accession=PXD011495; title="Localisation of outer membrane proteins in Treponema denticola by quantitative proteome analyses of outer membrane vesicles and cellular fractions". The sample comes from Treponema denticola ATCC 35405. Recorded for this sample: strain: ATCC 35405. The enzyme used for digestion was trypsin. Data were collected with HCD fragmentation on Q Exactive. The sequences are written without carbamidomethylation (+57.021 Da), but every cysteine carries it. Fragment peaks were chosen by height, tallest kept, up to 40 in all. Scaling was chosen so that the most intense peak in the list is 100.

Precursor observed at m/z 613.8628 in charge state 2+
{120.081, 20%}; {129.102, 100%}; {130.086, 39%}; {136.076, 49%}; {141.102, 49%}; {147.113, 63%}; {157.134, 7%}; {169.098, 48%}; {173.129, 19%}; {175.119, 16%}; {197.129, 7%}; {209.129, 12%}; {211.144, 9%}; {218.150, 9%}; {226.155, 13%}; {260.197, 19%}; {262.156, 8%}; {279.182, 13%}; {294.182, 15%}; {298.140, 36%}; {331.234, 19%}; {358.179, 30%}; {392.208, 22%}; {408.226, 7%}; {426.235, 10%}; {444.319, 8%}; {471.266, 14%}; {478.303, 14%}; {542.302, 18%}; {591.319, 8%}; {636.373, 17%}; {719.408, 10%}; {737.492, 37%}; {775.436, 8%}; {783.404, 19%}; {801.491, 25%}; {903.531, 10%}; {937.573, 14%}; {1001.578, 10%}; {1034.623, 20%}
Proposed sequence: KPAEPLM(+15.99)IAIK - 99%
Mods: oxidation on M7; Precursor mass error: +0.5 ppm; Intensity explained: 67%; Backbone bonds with an ion: 7 of 10; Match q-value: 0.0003; Taxon: Treponema denticola; Neutral mass: 1225.711 Da
Assignments: 129.10 -> y1-H2O, 130.09 -> y1-NH3, 147.11 -> y1, 209.13 -> b2-NH3, 226.16 -> b2, 260.20 -> y2, 279.18 -> b3-H2O, 298.14 -> internal PAE, 331.23 -> y3, 358.18 -> internal PLM(+15.99), 392.21 -> b7++, 408.23 -> b4-H2O, 426.24 -> b4, 444.32 -> y4, 471.27 -> internal PLM(+15.99)I, 542.30 -> internal PLM(+15.99)IA, 636.37 -> b6, 719.41 -> b7-CH4SO, 737.49 -> y7-CH4SO, 783.40 -> b7, 801.49 -> y7, 903.53 -> b9-CH4SO, 937.57 -> y9-CH4SO, 1001.58 -> y9, 1034.62 -> y10-CH4SO